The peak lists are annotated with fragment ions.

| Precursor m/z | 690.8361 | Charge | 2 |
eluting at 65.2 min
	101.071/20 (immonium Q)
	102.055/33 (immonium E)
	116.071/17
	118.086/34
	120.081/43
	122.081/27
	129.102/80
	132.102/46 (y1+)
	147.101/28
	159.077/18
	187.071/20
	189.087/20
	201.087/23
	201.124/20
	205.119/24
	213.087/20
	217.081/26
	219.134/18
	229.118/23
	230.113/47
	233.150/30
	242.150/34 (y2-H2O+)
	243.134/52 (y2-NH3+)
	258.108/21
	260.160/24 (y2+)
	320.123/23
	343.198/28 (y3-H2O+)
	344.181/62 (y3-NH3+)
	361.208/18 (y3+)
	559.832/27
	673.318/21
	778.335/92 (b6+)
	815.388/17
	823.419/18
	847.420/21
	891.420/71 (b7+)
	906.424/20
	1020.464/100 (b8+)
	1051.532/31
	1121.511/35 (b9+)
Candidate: REYEAELETQL
Posterior probability: 90%
Other contenders: KDIENQYETQI (confidence 10%)
The evidence is split between these peptides.
Mods: none
Molecular formula: C59H93N15O23
Calculated monoisotopic mass: 1379.6569 Da
Mass error: +0.6 ppm
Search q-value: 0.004
Taxon: Homo sapiens
Precursor neutral mass: 1379.658 Da

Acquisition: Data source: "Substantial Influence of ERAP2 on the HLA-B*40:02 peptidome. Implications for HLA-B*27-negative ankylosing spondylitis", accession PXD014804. The sample originates from Homo sapiens. Conditions of this sample: strain: HMy2.C1R transfected with HLA-B*40:02; material: B lymphoblastoid cells; extract: HLA class I-bound peptides (W6/32 immunoaffinity, acid elution). The peptides went into the measurement without being digested by a protease. MS/MS on Q Exactive, fragmentation by HCD.